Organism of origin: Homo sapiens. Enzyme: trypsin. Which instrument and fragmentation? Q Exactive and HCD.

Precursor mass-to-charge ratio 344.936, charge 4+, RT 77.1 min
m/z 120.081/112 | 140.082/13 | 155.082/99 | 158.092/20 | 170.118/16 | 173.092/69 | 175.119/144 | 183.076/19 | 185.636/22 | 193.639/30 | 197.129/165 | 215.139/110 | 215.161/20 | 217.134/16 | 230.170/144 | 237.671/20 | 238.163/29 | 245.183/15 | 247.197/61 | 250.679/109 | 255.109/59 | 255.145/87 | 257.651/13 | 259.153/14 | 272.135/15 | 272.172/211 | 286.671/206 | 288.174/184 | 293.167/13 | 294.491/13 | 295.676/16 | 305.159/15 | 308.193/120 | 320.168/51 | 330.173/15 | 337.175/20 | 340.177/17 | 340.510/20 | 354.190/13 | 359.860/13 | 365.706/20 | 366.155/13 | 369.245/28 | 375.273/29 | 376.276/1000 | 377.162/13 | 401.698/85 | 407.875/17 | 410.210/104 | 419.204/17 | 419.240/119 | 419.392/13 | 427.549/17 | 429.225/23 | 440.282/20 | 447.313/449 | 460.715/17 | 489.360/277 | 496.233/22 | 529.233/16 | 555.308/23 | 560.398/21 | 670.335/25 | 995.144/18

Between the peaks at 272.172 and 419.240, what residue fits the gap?
The residue mass of phenylalanine (F) is 147.068, which matches the gap of 147.068.

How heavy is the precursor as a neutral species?
The expression (m/z − 1.00728) × 4 evaluates to 1375.715 Da.

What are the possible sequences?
{"(tmt)-RADDDRFPR": "99%"}

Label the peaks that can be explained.
120.081 F immonium; 158.092 y1-NH3; 175.119 y1; 193.639 b1++; 230.170 tag ion; 255.145 y2-NH3; 272.172 y2; 286.671 b3++; 288.174 y4++; 320.168 b6+++; 337.175 y5-NH3++; 401.698 b5++; 419.204 int DRF; 419.240 y3; 440.282 b2-NH3; 460.715 y7++; 496.233 y8++; 555.308 b3-NH3; 670.335 b4-NH3

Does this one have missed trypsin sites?
The enzyme failed to cut after R1 and R6, giving a count of 2.

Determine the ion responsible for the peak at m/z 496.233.
m/z 496.233 corresponds to y8++, i.e. the last 8 residues (ADDDRFPR), charge 2+.